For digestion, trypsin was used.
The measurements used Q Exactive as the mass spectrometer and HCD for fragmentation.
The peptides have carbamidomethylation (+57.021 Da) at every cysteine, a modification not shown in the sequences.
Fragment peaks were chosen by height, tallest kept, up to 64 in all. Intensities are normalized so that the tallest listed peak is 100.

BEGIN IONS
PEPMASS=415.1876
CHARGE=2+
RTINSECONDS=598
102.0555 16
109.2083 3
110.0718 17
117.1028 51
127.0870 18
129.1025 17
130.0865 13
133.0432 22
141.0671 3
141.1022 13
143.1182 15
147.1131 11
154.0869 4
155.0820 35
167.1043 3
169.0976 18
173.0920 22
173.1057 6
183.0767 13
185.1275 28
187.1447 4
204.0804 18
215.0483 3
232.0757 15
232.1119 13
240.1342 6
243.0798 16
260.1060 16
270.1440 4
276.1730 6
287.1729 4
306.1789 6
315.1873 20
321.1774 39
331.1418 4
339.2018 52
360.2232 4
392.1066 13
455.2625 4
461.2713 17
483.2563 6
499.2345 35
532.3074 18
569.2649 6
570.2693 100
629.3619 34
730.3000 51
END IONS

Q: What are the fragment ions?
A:
185.1275: y1
339.2018: y3
499.2345: y4
570.2693: y5
730.3000: y6
260.1060: b2
331.1418: b3
232.1119: a2
392.1066: int. CAC
133.0432: immonium C(cam)

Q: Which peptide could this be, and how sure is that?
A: VCACPGR(+10.01) 99%

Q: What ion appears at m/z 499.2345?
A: The ion observed at m/z 499.2345 is y4. It represents the last 4 residues (CPGR), charge 1+.

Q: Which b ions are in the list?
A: b2 and b3.

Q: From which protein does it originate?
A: Cellular tumor antigen p53 (TP53, P04637), residues 274 to 280.